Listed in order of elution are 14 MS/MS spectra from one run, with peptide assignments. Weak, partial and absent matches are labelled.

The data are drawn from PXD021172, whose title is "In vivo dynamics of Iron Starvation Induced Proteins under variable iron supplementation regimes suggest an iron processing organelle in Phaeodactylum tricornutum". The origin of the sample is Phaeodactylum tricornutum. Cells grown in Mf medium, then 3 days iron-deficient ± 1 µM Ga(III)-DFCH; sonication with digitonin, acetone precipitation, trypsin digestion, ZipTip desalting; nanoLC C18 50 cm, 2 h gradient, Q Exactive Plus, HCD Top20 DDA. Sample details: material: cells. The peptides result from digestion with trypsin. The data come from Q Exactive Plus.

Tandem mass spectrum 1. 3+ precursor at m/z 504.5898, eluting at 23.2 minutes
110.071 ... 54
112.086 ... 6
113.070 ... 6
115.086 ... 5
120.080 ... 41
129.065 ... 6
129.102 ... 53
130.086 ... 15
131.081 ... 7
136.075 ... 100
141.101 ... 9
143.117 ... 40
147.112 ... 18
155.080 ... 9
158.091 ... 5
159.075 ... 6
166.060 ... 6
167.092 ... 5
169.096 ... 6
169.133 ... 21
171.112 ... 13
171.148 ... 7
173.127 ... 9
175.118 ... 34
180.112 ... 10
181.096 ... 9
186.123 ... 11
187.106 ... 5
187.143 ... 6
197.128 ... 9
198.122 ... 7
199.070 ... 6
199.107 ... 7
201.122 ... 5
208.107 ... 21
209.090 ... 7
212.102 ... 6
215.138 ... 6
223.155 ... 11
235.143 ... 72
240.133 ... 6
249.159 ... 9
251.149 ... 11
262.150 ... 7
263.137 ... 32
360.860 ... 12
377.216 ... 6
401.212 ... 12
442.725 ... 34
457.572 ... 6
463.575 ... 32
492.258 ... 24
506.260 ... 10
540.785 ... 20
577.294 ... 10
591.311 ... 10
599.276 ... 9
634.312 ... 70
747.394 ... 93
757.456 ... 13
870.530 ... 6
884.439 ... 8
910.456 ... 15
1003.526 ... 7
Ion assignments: no ion series assigned
Sequence: unassigned

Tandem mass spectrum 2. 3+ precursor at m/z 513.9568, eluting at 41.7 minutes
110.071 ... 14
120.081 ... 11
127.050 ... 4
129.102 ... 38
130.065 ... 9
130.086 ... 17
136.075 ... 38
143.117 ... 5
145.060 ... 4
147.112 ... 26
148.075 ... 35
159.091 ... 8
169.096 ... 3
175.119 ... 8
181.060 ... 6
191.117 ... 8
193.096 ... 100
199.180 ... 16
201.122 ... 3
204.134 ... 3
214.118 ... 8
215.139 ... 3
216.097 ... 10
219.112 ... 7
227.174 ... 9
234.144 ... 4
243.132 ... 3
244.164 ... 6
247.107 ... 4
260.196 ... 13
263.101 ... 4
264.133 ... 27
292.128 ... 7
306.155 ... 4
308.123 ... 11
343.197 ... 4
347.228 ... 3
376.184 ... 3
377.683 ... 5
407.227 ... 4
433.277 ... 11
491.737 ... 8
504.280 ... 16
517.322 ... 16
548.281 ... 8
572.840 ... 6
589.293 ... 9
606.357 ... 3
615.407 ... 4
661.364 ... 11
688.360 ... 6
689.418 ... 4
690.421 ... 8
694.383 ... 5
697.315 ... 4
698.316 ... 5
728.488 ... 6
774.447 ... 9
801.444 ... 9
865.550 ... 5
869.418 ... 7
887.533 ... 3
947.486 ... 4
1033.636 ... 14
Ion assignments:
110.07  imm H
129.10  y1-18
130.09  y1-17
136.08  imm Y
147.11  y1
169.10  int(PA)
193.10  a1
199.18  int(II-28)
215.14  int(IE-28)
216.10  int(SQ)
227.17  int(II)
243.13  int(IE)
260.20  y2
264.13  a2
292.13  b2
306.16  int(PAH)
433.28  y7^2
517.32  y9^2
548.28  int(PAHIE)
572.84  y10-17^2
615.41  y5
661.36  int(PAHIEI)
728.49  y6
865.55  y7
1033.64  y9
Sequence: [+57.0215]-YASQPAHIEIILK - 70%

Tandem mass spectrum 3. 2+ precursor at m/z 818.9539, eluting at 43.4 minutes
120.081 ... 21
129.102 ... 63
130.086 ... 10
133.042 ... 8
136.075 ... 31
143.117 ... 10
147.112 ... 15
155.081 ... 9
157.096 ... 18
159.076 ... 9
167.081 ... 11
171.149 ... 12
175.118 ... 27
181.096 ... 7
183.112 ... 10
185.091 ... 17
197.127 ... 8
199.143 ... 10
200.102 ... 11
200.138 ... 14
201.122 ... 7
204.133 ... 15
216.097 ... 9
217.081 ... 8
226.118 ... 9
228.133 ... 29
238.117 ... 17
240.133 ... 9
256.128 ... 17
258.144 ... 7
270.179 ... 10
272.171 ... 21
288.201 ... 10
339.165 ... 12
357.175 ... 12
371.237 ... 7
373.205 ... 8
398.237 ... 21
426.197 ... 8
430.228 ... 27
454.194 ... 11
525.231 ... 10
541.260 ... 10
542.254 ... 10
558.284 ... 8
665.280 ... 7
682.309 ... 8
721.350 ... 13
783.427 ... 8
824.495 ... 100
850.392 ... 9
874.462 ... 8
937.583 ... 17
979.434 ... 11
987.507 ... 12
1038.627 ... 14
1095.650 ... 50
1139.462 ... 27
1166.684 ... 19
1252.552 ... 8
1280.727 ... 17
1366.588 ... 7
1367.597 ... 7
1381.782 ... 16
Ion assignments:
157.10  a2
159.08  int(SA)
167.08  b2-18
171.15  int(VV-28)
175.12  y1
185.09  b2
197.13  int(VP)
199.14  int(VV)
216.10  int(TN)
228.13  a3
238.12  b3-18
240.13  int(ASV-18)
256.13  b3
258.14  int(ASV)
272.17  y2
339.17  b4-18
357.18  b4
371.24  y3
454.19  b5-17
525.23  b6-17
542.25  b6
682.31  b8-18
824.50  y8
937.58  y9
1038.63  y10
1095.65  y11
1166.68  y12
1280.73  y13
1381.78  y14
Sequence: PSATNAGTIPASVVVPR - 99%
Molecular formula: C71H121N21O23; Intensity explained: 53%; Cleavages seen: 11 of 16

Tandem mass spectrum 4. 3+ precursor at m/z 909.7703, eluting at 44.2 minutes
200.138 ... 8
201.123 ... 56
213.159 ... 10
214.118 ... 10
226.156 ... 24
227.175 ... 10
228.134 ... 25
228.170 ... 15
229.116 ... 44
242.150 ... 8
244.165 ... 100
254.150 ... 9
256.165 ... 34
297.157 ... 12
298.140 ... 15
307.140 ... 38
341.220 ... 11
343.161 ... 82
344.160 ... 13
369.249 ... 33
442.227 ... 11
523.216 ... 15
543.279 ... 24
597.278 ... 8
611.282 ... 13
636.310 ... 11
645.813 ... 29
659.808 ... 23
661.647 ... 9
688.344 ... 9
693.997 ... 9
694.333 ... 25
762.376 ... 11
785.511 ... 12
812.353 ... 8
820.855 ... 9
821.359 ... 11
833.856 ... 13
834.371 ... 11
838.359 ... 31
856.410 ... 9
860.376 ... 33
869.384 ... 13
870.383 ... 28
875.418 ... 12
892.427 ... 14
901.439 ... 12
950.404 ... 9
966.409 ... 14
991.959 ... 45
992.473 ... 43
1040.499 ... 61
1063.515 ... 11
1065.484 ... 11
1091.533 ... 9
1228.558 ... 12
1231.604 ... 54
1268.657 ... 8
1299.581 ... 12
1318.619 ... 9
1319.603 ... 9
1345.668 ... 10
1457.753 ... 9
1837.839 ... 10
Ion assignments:
213.16  b2
307.14  y2
341.22  b3
523.22  y4
636.31  y5
838.36  y7
966.41  y8
1065.48  y9
1228.56  y10
1299.58  y11
Sequence: VLQGLN[+0.9840]GEKVTQC[+57.0215]AYVQSDLTDC[+57.0215]K - 80%; alternatively VLQGLNGEKVTQ[+0.9840]C[+57.0215]AYVQSDLTDC[+57.0215]K - 10%

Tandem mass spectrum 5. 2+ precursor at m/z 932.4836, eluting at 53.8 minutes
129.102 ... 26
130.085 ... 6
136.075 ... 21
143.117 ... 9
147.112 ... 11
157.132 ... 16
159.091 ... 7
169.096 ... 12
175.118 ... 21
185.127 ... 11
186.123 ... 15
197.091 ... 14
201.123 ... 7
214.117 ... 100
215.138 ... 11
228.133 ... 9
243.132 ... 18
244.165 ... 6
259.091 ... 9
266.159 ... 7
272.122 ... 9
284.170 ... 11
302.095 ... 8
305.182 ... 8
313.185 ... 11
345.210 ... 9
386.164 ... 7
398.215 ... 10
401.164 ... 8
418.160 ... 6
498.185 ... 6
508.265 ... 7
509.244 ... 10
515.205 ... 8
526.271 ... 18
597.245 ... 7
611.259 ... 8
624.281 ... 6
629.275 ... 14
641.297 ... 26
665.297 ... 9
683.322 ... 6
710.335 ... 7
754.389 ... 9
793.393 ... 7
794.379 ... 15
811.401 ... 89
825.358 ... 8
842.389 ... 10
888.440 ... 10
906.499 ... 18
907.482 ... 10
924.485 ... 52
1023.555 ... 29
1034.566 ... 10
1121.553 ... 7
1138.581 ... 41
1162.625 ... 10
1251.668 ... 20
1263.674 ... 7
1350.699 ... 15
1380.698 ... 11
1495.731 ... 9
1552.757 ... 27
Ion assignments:
157.13  a2
175.12  y1
185.13  b2
888.44  y16-17^2
906.50  y8
1034.57  y9
1162.63  y10
1263.67  y11
1350.70  y12
Sequence: AIEEASTQQSAEFALLR - 80%

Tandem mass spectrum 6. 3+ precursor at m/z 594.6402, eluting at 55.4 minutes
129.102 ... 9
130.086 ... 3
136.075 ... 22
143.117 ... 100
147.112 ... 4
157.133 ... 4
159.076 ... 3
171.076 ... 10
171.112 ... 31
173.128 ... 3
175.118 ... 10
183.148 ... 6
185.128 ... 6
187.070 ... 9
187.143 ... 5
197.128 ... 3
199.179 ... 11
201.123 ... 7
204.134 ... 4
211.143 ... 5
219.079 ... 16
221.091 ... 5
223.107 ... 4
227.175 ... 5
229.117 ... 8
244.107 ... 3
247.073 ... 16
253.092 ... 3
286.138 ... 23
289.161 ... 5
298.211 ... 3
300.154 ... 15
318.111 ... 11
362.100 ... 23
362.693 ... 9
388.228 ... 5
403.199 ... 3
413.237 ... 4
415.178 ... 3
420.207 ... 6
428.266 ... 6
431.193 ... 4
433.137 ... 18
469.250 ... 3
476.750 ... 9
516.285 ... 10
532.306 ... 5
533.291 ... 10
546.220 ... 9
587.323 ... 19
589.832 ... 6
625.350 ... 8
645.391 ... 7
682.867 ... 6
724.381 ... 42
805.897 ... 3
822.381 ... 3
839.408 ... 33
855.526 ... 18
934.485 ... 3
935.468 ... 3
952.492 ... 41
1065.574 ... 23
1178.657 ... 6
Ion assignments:
143.12  a2
157.13  int(AL-28)
159.08  int(DA-28)
171.11  b2
175.12  y1
185.13  int(AL)
187.07  int(DA)
199.18  int(LI-28)
201.12  int(LD-28)
219.08  int(DM-28)
227.18  int(LI)
229.12  int(LD)
247.07  int(DM)
253.09  int(DH)
286.14  b3
289.16  y2
298.21  int(ALI)
300.15  int(DAL)
318.11  int(MDA)
362.10  int(DMD)
362.69  y6^2
388.23  y3
413.24  int(DALI)
420.21  y7^2
431.19  int(MDAL)
433.14  int(DMDA)
476.75  y8^2
516.29  y4
533.29  y9^2
587.32  y5
589.83  y10^2
625.35  y11^2
682.87  y12^2
724.38  y6
805.90  y14^2
822.38  y7-17
839.41  y7
934.49  y8-18
935.47  y8-17
952.49  y8
1065.57  y9
1178.66  y10
Sequence: GLDMDALIIDHAQVNR via the M+1 peak - 99%
Molecular formula: C75H125N23O25S; Intensity explained: 80%; Cleavages seen: 14 of 15

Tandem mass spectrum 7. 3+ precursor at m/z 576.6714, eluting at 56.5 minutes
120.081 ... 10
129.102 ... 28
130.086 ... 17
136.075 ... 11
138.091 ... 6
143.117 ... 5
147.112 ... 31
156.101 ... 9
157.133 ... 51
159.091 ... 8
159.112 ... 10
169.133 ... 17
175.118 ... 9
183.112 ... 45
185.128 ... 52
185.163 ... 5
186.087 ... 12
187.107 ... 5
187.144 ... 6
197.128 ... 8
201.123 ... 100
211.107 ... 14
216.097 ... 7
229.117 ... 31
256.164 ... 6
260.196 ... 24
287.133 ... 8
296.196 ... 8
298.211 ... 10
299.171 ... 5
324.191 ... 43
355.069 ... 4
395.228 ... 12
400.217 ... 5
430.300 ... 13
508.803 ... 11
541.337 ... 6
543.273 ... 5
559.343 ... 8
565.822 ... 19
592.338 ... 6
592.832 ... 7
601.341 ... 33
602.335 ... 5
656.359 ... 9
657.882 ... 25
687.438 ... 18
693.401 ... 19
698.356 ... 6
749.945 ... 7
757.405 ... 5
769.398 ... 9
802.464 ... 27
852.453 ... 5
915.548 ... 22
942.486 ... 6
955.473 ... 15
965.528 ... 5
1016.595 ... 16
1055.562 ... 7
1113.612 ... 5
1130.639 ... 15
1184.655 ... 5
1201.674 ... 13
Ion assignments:
129.10  y1-18
130.09  y1-17
147.11  y1
157.13  int(LA-28)
185.13  int(LA)
186.09  int(AN)
187.14  y3^2
201.12  a2
211.11  b2-18
216.10  int(NT)
229.12  b2
256.16  int(ALA)
260.20  y2
287.13  int(ANT)
298.21  int(LAL)
299.17  int(LAN)
324.19  b3-18
395.23  b4-18
400.22  int(LANT)
430.30  y4
508.80  y9^2
541.34  y5-18
559.34  y5
565.82  y10^2
592.34  y11-18^2
592.83  y11-17^2
601.34  y11^2
657.88  y12^2
687.44  y6
693.40  y13^2
749.95  y14^2
802.46  y7
915.55  y8
1016.60  y9
1113.61  y10-17
1130.64  y10
1184.66  y11-17
1201.67  y11
Sequence: EVLALANTLDKEGILK via the M+1 peak - 99%
Molecular formula: C77H135N19O25; Intensity explained: 76%; Cleavages seen: 14 of 15

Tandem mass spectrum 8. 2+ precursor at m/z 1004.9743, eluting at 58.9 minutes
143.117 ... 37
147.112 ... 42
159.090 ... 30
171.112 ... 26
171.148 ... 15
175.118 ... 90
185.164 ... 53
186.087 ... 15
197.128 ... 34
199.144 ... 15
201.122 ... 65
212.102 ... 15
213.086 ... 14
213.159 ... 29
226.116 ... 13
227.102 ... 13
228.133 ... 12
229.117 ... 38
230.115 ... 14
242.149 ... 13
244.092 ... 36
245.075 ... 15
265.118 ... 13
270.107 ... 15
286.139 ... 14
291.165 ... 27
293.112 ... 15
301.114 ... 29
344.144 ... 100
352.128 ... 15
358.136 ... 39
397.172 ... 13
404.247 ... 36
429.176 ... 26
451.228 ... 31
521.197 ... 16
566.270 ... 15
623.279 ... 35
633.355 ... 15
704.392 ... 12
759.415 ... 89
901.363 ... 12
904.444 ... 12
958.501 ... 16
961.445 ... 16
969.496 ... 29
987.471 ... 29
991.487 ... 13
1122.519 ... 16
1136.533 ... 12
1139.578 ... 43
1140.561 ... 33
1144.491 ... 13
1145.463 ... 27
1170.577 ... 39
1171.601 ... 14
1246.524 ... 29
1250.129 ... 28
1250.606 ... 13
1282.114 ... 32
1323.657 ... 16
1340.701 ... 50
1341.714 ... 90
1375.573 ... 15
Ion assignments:
175.12  y1
244.09  b2
358.14  b3
521.20  b4
759.42  y6
1340.70  y11
1341.71  y11 13C
Sequence: NENYM[+15.9949]PEEILPPLYNR via the M+1 peak - 60%

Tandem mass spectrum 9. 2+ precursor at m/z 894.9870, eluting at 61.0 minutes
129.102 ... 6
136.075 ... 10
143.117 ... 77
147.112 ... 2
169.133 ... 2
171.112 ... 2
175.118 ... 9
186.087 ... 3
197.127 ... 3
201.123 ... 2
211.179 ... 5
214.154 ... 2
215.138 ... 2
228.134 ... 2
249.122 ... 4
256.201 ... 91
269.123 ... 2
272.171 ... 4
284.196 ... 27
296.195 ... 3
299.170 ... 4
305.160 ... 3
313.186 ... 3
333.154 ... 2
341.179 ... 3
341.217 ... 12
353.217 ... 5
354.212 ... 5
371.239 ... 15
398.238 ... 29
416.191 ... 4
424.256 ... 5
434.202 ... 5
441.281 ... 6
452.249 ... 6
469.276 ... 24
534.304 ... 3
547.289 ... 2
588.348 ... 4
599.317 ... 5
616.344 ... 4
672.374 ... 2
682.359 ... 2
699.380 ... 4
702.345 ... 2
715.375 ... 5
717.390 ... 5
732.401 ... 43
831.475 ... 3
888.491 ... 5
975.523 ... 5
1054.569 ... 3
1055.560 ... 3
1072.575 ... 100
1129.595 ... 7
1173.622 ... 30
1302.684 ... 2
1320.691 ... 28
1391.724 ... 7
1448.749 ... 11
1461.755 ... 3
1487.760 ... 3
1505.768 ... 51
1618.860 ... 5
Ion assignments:
136.08  imm Y
143.12  a1
169.13  int(VP-28)
171.11  b1
175.12  y1
186.09  int(GGA)
197.13  int(VP)
228.13  int(LGG)
249.12  int(FT)
256.20  a2
284.20  b2
299.17  int(LGGA)
333.15  int(GGAF)
341.18  int(PSGV)
341.22  b3
354.21  y3-17
371.24  y3
398.24  b4
441.28  a5
469.28  b5
534.30  y4
588.35  a6
616.34  b6
699.38  b7-18
715.38  y6-17
717.39  b7
732.40  y6
831.48  y7
888.49  y8
975.52  y9
1054.57  y10-18
1072.58  y10
1173.62  y11
1302.68  y12-18
1320.69  y12
1391.72  y13
1448.75  y14
1487.76  y15-18
1505.77  y15
1618.86  y16
Sequence: [+57.0215]-LLGGAFTPSGVPTYPVR - 80%

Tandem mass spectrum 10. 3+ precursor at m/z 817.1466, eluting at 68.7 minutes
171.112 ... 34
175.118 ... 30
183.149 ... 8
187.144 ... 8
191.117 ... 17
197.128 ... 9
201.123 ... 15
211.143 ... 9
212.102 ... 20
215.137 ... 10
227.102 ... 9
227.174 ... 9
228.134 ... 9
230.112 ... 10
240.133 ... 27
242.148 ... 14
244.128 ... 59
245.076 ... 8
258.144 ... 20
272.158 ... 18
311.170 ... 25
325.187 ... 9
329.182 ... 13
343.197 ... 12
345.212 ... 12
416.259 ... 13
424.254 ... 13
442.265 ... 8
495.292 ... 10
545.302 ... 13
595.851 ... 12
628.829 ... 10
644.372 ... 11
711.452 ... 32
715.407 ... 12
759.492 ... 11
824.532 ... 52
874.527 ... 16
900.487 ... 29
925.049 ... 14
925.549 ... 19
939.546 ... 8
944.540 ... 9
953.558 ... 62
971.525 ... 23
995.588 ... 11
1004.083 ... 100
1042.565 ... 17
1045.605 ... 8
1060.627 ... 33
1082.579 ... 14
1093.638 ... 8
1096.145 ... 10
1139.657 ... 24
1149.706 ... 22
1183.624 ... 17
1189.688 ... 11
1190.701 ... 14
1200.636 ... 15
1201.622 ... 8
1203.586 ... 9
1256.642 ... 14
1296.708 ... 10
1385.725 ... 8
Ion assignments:
171.11  b2
175.12  y1
183.15  int(PI-28)
187.14  int(LT-28)
197.13  int(VP)
211.14  int(PI)
212.10  int(ASA-18)
215.14  int(LT)
228.13  int(VQ)
230.11  int(ASA)
240.13  b3-18
242.15  int(QI)
258.14  b3
272.16  int(SAL)
311.17  b4-18
329.18  b4
343.20  int(ASAL)
416.26  y3
424.25  b5-18
442.27  b5
711.45  y6
759.49  y13^2
824.53  y7
874.53  y15^2
925.05  y16^2
925.55  y16^2 13C
939.55  y8
944.54  y17-18^2
953.56  y17^2
1004.08  y18^2
1060.63  y19^2
1096.15  y20^2
1139.66  y21^2
1149.71  y10
1183.62  b12-17
1200.64  b12
Sequence: VASALTGTTELRVPIDIPVVQIR via the M+1 peak - 99%
Molecular formula: C109H190N30O33; Intensity explained: 66%; Cleavages seen: 15 of 22

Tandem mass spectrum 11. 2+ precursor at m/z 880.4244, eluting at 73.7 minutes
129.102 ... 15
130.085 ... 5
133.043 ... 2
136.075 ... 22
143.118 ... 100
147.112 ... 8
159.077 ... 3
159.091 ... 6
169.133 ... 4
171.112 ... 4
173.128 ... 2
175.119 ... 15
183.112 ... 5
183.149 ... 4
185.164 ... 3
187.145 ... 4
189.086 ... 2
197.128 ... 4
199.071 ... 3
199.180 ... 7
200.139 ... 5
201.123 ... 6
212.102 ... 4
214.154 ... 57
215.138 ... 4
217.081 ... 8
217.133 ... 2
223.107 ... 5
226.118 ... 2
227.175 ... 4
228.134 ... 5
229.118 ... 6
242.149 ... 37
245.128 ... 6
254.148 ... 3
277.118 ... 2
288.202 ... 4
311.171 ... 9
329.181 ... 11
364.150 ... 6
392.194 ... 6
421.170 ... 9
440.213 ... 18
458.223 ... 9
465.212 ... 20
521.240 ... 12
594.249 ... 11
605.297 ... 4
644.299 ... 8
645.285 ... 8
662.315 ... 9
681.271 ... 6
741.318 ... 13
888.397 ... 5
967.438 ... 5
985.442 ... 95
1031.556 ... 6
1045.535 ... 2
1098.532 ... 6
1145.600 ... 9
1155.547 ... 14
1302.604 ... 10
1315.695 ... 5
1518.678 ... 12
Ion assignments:
129.10  y1-18
130.09  y1-17
133.04  imm C(cam)
143.12  a1
147.11  y1
159.08  int(AS)
171.11  b1
189.09  int(SE-28)
199.07  int(SE-18)
200.14  y2-18
201.12  y2-17
214.15  a2
217.08  int(SE)
217.13  int(PF-28)
242.15  b2
245.13  int(PF)
277.12  int(EF)
311.17  b3-18
329.18  b3
364.15  int(SEF)
392.19  int(PFF)
421.17  int(SEFG)
440.21  b4-18
458.22  b4
465.21  y4
521.24  int(PFFE)
594.25  y5
605.30  b5
644.30  b6-18
662.32  b6
681.27  int(PFFEC[+57.0215])
741.32  y6
888.40  y7
967.44  y8-18
985.44  y8
1098.53  y9
1155.55  y10
1302.60  y11
1518.68  y13
Sequence: [+57.0215]-LASEFGIPFFEC[+57.0215]SAK - 85%
Molecular formula: C81H118N18O24S; Intensity explained: 80%; Cleavages seen: 12 of 14

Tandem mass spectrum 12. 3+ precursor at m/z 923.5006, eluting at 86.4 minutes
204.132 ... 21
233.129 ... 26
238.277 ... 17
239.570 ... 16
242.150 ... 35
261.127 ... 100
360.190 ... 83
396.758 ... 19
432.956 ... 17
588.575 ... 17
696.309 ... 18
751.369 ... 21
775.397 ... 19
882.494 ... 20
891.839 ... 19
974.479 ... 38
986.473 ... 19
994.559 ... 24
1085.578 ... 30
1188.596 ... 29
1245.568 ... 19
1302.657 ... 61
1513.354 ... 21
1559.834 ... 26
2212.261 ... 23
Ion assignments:
242.15  b2
360.19  int(PYV)
751.37  b7-17
974.48  y8
994.56  b9
1188.60  y10
1302.66  y11
Sequence: LQVNNQALIPYVLNTLND[+57.0215]EDLALK - 10%; alternatively LQVNNQALIPYVLNTLNDED[+57.0215]LALK - 10%; alternatively LQVNNQALIPYVLNTLNDE[+57.0215]DLALK - 10%

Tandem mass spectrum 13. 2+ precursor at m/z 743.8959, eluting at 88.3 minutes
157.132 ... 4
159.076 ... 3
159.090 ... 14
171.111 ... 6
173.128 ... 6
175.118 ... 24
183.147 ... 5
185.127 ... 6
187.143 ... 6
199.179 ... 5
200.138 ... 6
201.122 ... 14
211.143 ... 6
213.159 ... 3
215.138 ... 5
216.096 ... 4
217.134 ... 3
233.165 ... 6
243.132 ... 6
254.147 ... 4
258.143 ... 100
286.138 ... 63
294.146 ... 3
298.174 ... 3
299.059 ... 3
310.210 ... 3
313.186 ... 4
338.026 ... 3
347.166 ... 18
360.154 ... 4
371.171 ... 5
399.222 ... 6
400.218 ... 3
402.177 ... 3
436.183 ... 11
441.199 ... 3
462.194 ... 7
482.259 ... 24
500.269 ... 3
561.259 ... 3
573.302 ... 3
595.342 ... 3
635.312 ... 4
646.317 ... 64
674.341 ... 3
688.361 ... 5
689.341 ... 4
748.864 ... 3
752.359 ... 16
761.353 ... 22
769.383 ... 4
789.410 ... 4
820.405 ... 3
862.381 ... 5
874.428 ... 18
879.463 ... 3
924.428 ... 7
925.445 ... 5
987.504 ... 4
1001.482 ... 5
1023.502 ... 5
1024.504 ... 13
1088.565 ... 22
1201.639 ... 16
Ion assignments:
183.15  int(PL-28)
187.14  int(LT-28)
211.14  int(PL)
215.14  int(LT)
258.14  a2
286.14  b2
371.17  int(PLC[+57.0215])
399.22  b3
436.18  y3
482.26  b4-18
500.27  b4
595.34  b5-18
646.32  y5
761.35  y6
874.43  y7
987.50  y8
1088.57  y9
1201.64  y10
Sequence: [+57.0215]-DLLTLIDPLC[+57.0215]EK - 50%; alternatively D[+57.0215]LLTLIDPLC[+57.0215]EK - 25%

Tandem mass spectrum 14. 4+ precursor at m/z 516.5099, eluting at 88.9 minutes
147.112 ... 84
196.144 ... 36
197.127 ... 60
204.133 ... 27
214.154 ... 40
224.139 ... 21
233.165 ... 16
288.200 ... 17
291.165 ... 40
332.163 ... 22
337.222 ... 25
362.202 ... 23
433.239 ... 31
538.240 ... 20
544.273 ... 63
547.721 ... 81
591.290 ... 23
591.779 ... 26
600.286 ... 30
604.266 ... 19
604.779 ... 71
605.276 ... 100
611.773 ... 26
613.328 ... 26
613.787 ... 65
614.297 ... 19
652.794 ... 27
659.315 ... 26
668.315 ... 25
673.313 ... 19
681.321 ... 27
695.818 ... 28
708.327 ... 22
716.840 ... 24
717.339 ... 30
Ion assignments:
147.11  y1
204.13  y2
214.15  a2
224.14  b2-18
291.17  y3
337.22  b3-18
362.20  y4
433.24  y5
538.24  y10^2
544.27  y6-17
611.77  y11^2
613.33  b5-18
659.32  y12-18^2
668.32  y12^2
708.33  y13-17^2
716.84  y13^2
717.34  y13^2 13C
Sequence: QILFEPLFAEYIQAASGK with a calcium ion in place of two protons (+37.947 Da) (unlocalised) - 90%